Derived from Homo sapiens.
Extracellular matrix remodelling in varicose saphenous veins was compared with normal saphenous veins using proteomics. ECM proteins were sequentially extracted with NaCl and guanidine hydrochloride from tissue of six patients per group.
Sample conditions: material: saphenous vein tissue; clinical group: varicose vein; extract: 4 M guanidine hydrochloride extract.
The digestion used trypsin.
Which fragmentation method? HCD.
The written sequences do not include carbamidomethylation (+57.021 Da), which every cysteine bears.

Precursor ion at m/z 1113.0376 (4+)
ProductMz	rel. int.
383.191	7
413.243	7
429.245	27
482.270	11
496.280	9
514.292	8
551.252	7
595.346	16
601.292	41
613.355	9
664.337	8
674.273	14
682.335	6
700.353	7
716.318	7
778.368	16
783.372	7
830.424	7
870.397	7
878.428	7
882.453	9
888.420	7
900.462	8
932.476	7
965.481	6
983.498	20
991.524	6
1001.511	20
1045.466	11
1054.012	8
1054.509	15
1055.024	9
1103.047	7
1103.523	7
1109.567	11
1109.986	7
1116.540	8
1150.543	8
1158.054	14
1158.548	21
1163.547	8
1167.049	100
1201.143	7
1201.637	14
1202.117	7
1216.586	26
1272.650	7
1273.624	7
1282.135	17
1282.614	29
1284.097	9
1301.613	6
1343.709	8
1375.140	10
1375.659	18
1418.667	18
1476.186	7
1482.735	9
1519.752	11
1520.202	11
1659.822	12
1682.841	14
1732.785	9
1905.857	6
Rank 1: LGELTVTDATPDSLSLSWMVPEGQFDHFLVQYRN(+0.98)GDGQPK
Reliability: 90%
Mods: deamidation on N34
Chemical formula: C198H298N50O65S
Precursor error: -1.3 ppm
Matched intensity: 63%
Bonds covered: 15 of 39
Source protein: Tenascin-X (TNXB, P22105)
Species: Homo sapiens
Neutral mass: 4448.121 Da
Stretches of unproven order: L1-L4, T7-A9, P11-L16, W18-M19, P21-E22, G23-D26, H27-V30, Q31-R33, G35-D36, G37-K40
Peak annotations: y4 (429.245); y6 (601.292); y7 (716.318); y10 (1163.547); y14 (1659.822); y14^2 (830.424); y18^2 (1054.012); y20^2 (1167.049); y20^3 (778.368); y21^2 (1216.586); y23^2 (1375.140); y24^2 (1418.667); b4 (413.243); b5 (514.292); b6 (613.355); b9 (900.462); b10 (1001.511); y20-H2O^2 (1158.054); y20-NH3^2 (1158.548); b5-H2O (496.280); b6-H2O (595.346); b9-H2O (882.453); b10-H2O (983.498); b13-H2O (1282.614); b15-H2O (1482.735); b17-H2O (1682.841); VPEG internal (383.191); PEGQFD internal (674.273); y18^2+i (1054.509)